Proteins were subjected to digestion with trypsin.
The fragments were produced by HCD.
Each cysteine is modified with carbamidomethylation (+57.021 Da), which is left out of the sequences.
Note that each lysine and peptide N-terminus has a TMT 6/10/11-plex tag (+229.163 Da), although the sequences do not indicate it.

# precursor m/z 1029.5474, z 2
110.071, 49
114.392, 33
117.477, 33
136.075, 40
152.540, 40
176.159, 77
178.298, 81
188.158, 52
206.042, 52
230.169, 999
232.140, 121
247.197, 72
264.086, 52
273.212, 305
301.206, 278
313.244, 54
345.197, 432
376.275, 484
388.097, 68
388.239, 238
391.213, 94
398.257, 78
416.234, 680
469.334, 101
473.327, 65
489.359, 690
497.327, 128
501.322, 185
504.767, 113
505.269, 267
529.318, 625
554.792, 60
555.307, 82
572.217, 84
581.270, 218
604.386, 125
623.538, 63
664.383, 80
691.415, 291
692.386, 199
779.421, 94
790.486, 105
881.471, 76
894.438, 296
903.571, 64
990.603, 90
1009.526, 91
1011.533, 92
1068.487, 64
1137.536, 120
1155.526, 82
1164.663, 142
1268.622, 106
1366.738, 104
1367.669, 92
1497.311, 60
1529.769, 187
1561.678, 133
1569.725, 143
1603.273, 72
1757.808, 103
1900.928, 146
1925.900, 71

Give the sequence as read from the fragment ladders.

Precursor (2+) at m/z 1029.5474: neutral mass 2057.080 Da.

The y-ion series, read from the C-terminus, with a start of 19.018 (water plus a proton):
y1 376.275: +357.257 = K(+229.16)
y2 489.359: +113.084 = L/I
y3 604.386: +115.027 = D
y4 691.415: +87.029 = S
y5 790.486: +99.071 = V
y6 903.571: +113.085 = L/I
y7 990.603: +87.032 = S
y9 1164.663: +174.060 = tentatively S + S
y11 1366.738: +202.075 = possibly A + M, or D + S
How far from the last y ion to MH+? 691.35 = a gap that this step does not resolve

b series, read from the N-terminus, beginning at a proton (1.007):
b1 345.197: +344.190 = D with the terminal +229.16
b2 416.234: +71.037 = A
b3 529.318: +113.084 = L/I
b4 692.386: +163.068 = Y
b5 779.421: +87.035 = S
b6 894.438: +115.017 = D
b8 1068.487: +174.049 = tentatively S + S
b9 1155.526: +87.039 = S
b10 1268.622: +113.096 = L/I

Sequence with mass gaps: DALYSD[174.049 Da]SLVSDLK. L stands for leucine or isoleucine, which have the same mass.

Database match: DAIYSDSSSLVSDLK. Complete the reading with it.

The gap of 174.049 is SS, calculated 174.064.
Total: 2057.093 Da calculated, 2057.080 Da from the precursor.

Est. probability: 0.90
Peak labels:
ion	m/z
y1	376.275
y2	489.359
y3	604.386
y4	691.415
y5	790.486
y6	903.571
y7	990.603
y9	1164.663
y11	1366.738
y12	1529.769
b1	345.197
b2	416.234
b3	529.318
b4	692.386
b5	779.421
b6	894.438
b8	1068.487
b9	1155.526
b10	1268.622
b11	1367.669
b13	1569.725
b9-H2O	1137.536
a2	388.239
a3	501.322
a4	664.383
immonium Y	136.075
tag ion	230.169